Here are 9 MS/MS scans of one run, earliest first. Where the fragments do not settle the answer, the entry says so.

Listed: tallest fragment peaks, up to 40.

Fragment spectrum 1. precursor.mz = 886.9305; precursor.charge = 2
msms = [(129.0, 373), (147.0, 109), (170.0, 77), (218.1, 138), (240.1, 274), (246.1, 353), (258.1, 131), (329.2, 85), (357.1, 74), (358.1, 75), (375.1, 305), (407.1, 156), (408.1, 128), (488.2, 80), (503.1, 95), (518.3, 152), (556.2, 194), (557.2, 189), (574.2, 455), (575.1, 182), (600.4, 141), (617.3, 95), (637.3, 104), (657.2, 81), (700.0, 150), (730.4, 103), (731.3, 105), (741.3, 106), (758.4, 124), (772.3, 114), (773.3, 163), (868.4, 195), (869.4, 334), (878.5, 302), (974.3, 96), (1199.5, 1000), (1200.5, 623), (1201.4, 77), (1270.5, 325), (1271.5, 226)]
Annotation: 147.0 = y1 +K | 246.1 = y2 +V | 518.3 = y5 +GSQ | 617.3 = y6 +V | 731.3 = y7 +N | 974.3 = y9 +NE | 488.2 = y9^2 | 1199.5 = y11 +PQ | 600.4 = y11^2 | 1270.5 = y12 +A | 700.0 = y13^2 +K | 375.1 = b3 +NME | 503.1 = b4 +K | 574.2 = b5 +A | 129.0 = y1-18 | 358.1 = b3-17 | 556.2 = b5-18 | 218.1 = a2 | 575.1 = b5+i | 1200.5 = y11+i | 1271.5 = y12+i
Leading candidate: NMEKAPQNENVGSQVK
Confidence in the match: 98%
Alternative assignments: none
Modifications: none | Matched intensity: 65% | Order not shown by the fragments: N1-E3, P6-Q7, N8-E9, G12-Q14

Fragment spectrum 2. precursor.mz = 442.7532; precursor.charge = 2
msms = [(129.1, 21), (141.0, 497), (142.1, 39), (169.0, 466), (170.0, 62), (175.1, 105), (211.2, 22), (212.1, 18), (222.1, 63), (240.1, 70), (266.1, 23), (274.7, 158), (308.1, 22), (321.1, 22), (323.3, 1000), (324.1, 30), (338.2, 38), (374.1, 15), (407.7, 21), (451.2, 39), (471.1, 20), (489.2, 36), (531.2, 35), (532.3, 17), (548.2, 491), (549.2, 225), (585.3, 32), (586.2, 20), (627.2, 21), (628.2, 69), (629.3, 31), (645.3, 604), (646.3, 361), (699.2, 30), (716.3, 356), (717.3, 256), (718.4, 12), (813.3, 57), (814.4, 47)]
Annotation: 175.1 = y1 +R | 338.2 = y2 +Y | 451.2 = y3 +L | 548.2 = y4 +P | 274.7 = y4^2 | 645.3 = y5 +P | 323.3 = y5^2 | 716.3 = y6 +A | 813.3 = y7 +P | 169.0 = b2 +AP | 240.1 = b3 +A | 321.1 = y2-17 | 531.2 = y4-17 | 628.2 = y5-17 | 222.1 = b3-18 | 141.0 = a2 | 532.3 = y4-17+i | 549.2 = y4+i | 629.3 = y5-17+i
Leading candidate: APAPPLYR
Confidence in the match: 99%
Alternative assignments: none
Modifications: none | Matched intensity: 80% | Order not shown by the fragments: none

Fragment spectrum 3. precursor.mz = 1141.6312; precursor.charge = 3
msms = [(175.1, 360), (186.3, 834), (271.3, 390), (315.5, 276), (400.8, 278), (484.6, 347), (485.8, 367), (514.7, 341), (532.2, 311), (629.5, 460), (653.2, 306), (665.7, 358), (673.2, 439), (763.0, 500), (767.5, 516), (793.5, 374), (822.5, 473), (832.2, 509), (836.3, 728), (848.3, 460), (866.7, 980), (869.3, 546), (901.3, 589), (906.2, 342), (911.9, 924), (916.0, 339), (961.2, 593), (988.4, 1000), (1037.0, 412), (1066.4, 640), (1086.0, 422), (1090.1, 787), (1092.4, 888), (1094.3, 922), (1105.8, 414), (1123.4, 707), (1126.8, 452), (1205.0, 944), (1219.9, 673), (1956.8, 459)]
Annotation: no ion series assigned
Leading candidate: none found

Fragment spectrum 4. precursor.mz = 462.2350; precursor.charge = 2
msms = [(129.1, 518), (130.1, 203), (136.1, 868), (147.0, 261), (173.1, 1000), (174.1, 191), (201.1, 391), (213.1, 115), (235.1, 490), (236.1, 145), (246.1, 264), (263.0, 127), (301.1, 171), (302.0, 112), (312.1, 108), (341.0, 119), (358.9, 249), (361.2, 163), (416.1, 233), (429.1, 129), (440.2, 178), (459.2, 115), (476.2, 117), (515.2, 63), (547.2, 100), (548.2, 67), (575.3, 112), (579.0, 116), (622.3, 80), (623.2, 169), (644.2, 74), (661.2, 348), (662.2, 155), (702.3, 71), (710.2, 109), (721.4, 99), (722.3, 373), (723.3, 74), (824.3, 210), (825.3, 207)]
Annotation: 147.0 = y1 +K | 246.1 = y2 +V | 361.2 = y3 +D | 547.2 = y4 +W | 661.2 = y5 +N | 824.3 = y6 +Y | 263.0 = b2 +VY | 129.1 = y1-18 | 644.2 = y5-17 | 235.1 = a2 | 136.1 = imm Y | 662.2 = y5+i
Leading candidate: VYNWDVK
Confidence in the match: 95%
Alternative assignments: none
Modifications: none | Matched intensity: 41% | Order not shown by the fragments: none

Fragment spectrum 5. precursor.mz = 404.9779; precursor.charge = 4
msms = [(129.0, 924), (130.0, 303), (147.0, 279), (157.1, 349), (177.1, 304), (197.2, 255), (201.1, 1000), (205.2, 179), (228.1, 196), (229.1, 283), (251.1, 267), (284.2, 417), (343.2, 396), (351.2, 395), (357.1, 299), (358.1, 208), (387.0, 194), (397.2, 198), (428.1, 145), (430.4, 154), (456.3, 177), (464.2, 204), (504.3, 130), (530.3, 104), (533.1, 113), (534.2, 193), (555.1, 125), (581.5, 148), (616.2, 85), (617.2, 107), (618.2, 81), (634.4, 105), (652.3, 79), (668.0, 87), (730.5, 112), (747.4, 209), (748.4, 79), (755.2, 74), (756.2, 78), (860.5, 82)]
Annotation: 147.0 = y1 +K | 284.2 = y2 +H | 397.2 = y3 +L | 534.2 = y4 +H | 747.4 = y6 +NV | 860.5 = y7 +I | 504.3 = y8^2 +F | 533.1 = y9^2 +G | 581.5 = y10^2 +P | 456.3 = b5 | 129.0 = y1-18 | 730.5 = y6-17 | 197.2 = b2-18 | 748.4 = y6+i
Leading candidate: VDIAGPGFINVHLHK
Confidence in the match: 99%
Alternative assignments: none
Modifications: none | Matched intensity: 36% | Order not shown by the fragments: V1-G5, N10-V11

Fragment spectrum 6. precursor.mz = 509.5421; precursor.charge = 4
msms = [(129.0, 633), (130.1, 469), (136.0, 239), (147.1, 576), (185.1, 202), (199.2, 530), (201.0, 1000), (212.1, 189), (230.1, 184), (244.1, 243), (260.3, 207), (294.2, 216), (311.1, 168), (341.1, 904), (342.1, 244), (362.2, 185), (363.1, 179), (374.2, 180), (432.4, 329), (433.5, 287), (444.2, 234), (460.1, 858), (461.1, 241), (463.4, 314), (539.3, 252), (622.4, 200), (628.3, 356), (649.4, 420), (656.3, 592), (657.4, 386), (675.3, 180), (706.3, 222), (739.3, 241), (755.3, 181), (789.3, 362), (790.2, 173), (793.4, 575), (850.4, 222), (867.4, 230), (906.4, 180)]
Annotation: no ion series assigned
Leading candidate: no peptide assigned

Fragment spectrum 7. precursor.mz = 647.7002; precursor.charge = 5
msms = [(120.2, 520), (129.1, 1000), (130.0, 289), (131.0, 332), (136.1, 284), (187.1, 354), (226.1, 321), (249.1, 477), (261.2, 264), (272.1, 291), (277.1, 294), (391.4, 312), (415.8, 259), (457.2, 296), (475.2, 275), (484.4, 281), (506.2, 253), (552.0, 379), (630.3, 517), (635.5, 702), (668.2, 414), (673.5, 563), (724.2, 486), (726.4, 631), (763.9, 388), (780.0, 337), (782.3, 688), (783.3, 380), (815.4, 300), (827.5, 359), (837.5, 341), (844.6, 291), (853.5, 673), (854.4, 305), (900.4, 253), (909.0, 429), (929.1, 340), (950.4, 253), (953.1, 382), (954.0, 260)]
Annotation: no ion series assigned
Leading candidate: none found

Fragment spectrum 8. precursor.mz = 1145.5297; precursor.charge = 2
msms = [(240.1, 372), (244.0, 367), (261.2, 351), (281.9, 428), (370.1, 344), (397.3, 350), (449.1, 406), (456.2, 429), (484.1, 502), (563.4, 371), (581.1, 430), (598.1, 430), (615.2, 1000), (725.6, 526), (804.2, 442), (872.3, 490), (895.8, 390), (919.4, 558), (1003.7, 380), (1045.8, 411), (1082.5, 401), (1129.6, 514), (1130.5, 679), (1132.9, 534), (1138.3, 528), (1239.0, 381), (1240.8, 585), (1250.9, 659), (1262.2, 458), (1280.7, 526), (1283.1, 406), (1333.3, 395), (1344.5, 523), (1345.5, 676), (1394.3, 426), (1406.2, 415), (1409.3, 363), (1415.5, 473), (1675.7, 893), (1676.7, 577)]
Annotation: 804.2 = y6 | 919.4 = y7 +D | 1129.6 = y9 +PI | 1344.5 = y11 +SQ | 1415.5 = y12 +A | 1675.7 = y14 +PY | 615.2 = b6 | 370.1 = b4-18 | 484.1 = b5-18 | 598.1 = b6-17 | 1676.7 = y14+i
Leading candidate: NGSENLPYASQPIDYYTETK
Confidence in the match: 90%
Alternative assignments: none
Modifications: none | Matched intensity: 32% | Order not shown by the fragments: N1-L6, P7-Y8, S10-Q11, P12-I13, Y15-K20

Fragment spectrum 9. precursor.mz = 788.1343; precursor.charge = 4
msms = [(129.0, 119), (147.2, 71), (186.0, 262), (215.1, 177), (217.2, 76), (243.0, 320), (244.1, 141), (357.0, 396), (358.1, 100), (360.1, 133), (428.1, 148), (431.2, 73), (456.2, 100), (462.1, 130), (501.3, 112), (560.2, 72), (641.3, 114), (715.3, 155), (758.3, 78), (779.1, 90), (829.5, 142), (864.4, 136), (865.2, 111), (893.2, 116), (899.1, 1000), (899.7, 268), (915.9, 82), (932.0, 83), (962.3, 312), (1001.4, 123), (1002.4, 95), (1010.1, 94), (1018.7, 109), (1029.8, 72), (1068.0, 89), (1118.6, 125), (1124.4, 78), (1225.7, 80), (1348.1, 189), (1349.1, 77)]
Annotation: 147.2 = y1 +K | 462.1 = y5 | 864.4 = y9 | 1001.4 = y10 +H | 501.3 = y10^2 | 829.5 = y17^2 | 962.3 = y19^2 +HQ | 1018.7 = y20^2 +L | 1068.0 = y21^2 +V | 1118.6 = y22^2 +T | 779.1 = y23^3 +V | 1225.7 = y24^2 +D | 1348.1 = y26^2 +PF | 899.1 = y26^3 | 932.0 = y27^3 +V | 243.0 = b2 +IE | 357.0 = b3 +N | 456.2 = b4 +V | 129.0 = y1-18 | 186.0 = y2-18 | 560.2 = y6-17 | 215.1 = a2 | 428.1 = a4 | 358.1 = b3+i | 1002.4 = y10+i
Leading candidate: IENVPFDVTVLHQSPAMAAQHGMVDNGSGK
Confidence in the match: 99%
Alternative assignments: none
Modifications: none | Matched intensity: 73% | Order not shown by the fragments: I1-E2, P5-F6, H12-Q13, S14-Q20, G22-D25, N26-G29

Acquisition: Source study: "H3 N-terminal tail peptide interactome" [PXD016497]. The analysed material came from Xenopus laevis. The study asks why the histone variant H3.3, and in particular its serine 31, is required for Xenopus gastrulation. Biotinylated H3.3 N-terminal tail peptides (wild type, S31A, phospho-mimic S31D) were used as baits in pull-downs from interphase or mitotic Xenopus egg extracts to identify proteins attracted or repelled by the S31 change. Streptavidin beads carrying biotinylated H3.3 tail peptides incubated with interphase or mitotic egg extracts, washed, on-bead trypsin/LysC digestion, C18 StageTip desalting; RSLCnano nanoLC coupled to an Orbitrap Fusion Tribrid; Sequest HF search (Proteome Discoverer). Experimental condition: material: egg extract; extract: biotinylated H3.3 N-terminal tail peptide pull-down, streptavidin beads. Enzyme: trypsin. Fragment ions were generated by HCD. Fragment tolerance: 0.5 m/z.